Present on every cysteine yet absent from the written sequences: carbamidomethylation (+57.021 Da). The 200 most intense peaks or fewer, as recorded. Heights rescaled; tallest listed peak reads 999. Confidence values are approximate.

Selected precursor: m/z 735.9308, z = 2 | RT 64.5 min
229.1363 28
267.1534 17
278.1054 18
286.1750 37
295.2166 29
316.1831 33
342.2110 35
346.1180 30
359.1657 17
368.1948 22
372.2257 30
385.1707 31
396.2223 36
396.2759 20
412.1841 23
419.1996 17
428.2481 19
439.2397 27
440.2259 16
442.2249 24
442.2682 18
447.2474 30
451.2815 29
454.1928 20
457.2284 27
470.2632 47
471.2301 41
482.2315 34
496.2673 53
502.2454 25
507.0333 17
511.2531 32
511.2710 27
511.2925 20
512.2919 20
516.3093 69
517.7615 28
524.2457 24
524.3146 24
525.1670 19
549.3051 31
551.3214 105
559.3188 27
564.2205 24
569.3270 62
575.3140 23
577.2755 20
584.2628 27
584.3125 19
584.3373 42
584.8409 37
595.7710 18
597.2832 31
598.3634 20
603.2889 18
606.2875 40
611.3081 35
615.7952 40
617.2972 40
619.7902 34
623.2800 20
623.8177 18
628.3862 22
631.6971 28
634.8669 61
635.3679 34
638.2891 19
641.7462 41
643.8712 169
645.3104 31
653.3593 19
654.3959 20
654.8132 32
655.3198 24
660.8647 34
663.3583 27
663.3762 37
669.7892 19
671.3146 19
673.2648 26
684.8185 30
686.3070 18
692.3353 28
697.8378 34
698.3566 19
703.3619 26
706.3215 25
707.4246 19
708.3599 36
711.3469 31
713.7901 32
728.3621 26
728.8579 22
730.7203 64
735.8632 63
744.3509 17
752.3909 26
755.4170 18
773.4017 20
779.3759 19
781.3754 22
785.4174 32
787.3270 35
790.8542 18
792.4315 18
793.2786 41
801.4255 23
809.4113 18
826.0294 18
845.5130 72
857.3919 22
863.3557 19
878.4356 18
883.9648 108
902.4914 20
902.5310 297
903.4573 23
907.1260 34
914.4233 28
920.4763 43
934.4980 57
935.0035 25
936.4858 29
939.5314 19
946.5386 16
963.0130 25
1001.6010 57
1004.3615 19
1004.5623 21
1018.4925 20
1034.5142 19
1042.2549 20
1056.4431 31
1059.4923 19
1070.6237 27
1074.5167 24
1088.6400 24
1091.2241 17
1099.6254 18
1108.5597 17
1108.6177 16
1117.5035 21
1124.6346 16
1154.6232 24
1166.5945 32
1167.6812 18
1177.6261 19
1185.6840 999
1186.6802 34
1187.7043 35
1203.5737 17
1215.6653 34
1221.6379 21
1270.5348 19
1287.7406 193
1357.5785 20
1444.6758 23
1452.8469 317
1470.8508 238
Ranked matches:
* LATPSVGGTINIVTK (fairly high)
PTMs: none | Molecular formula: C65H115N17O21 | Calculated monoisotopic mass: 1469.8453 Da | Share of listed intensity explained: 37% | Cleavages seen: 7 of 14 | Measured neutral mass: 1469.847 Da
Assigned peaks:
ion	m/z
y(12)	1185.68
y(9)	902.53
p	1470.85
y(13) 2+	643.87
b(6)-H2O	551.32
y(8)	845.51
b(6)	569.33
y(13)-H2O 2+	634.87
y(10)	1001.60
b(5)	470.26
y(12)-H2O 2+	584.34
b(3)	286.18
y(12)-H2O 2+ M+1	584.84
y(13)-H2O 2+ M+1	635.37
y(12) M+1	1186.68
y(11)-H2O	1070.62
y(11)	1088.64
internal-NIVT	428.25
a(5)	442.27
y(12)-H2O	1167.68
b(12)	1124.63

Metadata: The sample is from Flavobacterium johnsoniae. The study asks what the TamA-like lipoprotein TamL does in the Bacteroidota Flavobacterium johnsoniae, using an IPTG-controlled TamL depletion strain. Cells were grown with IPTG (TamL expressed) or without it (TamL depleted), and outer membrane fractions and outer membrane vesicles were compared by label-free proteomics, with lipidomics and pull-downs as further analyses. enzyme=trypsin. These spectra were measured on timsTOF Pro.